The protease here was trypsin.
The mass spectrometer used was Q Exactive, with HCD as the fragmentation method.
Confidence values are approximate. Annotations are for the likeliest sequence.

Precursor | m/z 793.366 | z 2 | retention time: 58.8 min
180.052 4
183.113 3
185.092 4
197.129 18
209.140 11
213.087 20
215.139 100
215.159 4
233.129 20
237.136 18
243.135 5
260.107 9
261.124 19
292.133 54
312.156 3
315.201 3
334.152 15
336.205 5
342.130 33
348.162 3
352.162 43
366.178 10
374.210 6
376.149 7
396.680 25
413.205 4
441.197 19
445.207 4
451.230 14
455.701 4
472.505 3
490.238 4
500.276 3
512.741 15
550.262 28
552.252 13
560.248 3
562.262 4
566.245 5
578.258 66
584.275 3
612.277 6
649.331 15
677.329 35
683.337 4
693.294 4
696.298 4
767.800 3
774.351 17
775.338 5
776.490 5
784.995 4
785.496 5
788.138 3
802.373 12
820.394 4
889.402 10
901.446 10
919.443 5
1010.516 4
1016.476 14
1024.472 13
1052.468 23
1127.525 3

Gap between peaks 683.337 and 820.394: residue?
For a gap of 137.057, the match is histidine (H), with residue mass 137.059.

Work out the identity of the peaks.
215.14 = a2, 243.14 = b2, 292.13 = y2, 312.16 = internal-VDP, 336.21 = internal-VHV, 342.13 = internal-PDE, 352.16 = internal-HVD, 366.18 = internal-EVH, 374.21 = internal-PYL, 441.20 = internal-PDEV, 451.23 = b8-H2O²⁺, 552.25 = y4, 566.25 = b5-H2O, 578.26 = internal-PDEVH, 677.33 = internal-PDEVHV, 683.34 = b6, 802.37 = b7-H2O, 820.39 = b7, 901.45 = b8-H2O, 919.44 = b8, 1016.48 = b9-H2O

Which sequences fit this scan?
EIPDEVHVDPYLC[Carbamidomethyl] 99%

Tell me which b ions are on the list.
b2, b6, b7 and b8.

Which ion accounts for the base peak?
The ion at m/z 215.139 is a2, corresponding to the first 2 residues (EI), charge 1+, minus CO.

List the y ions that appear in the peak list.
y2 and y4.